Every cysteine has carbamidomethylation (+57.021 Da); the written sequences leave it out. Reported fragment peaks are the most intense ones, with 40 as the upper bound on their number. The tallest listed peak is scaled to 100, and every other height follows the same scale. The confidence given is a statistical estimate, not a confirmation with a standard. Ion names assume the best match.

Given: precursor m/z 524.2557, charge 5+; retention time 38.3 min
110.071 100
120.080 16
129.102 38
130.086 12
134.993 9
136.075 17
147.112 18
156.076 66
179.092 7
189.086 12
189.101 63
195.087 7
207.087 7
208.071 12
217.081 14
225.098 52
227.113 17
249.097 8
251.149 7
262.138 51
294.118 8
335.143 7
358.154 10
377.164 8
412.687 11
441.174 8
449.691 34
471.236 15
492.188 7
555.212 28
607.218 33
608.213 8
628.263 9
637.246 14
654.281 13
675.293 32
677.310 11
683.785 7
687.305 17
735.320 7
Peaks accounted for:
y1	156.076
y2	227.113
y3	358.154
y4	471.236
y6	687.305
y7 2+	412.687
b2	225.098
b4	441.174
b5	555.212
b6	654.281
b12 2+	677.310
b2-H2O	207.087
b3-H2O	294.118
internal SE-CO	189.086
internal SE	217.081
internal LH	251.149
imm. H	110.071
Proposed peptide: SHSENVSQHPLHVEVLHSEIMAH
Match probability: 99%
Other contenders: none
Chemical formula: C112H173N35O36S
Monoisotopic mass: 2616.2503 Da
Explained intensity: 48%
From protein: E3 ubiquitin-protein ligase UBR1 (UBR1, Q8IWV7)
Residues: 288-310
Taxon: Homo sapiens

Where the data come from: Sample source (organism): Homo sapiens. The peptide ions were fragmented by HCD.